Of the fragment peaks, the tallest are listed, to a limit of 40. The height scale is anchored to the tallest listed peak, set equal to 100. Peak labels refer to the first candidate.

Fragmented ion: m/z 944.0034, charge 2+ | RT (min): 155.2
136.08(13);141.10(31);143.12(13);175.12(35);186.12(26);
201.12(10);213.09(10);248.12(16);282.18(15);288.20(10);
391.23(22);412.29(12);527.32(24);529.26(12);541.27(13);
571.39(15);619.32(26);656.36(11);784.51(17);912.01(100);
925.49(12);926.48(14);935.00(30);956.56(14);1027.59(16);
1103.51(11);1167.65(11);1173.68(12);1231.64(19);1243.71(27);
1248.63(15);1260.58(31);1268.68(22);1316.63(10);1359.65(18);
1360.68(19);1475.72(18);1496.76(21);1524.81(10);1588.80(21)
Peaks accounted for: 175.12 (y1), 288.20 (y2), 571.39 (y5), 784.51 (y7), 956.56 (y9), 1027.59 (y10), 1231.64 (y12), 1360.68 (y13), 1475.72 (y14), 1588.80 (y15), 186.12 (b1), 412.29 (b3), 527.32 (b4), 656.36 (b5), 1103.51 (b10), 1316.63 (b12), 1167.65 (y12-CH4SO), 282.18 (b2-NH3), 912.01 (precursor-CH4SO(2+)), 935.00 (precursor-H2O(2+))
Match: [Carbamidomethyl]-KLLDEGM[Oxidation]AGDNVGLLLR [medium, 80%] / K[Carbamidomethyl]LLDEGM[Oxidation]AGDNVGLLLR [very low, 5%]

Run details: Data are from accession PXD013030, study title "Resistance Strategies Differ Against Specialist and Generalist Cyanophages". Recorded for this sample: organism: Synechococcus; treatment: cyanophage infection. Cleaved with trypsin. Data were collected with HCD fragmentation on Q Exactive.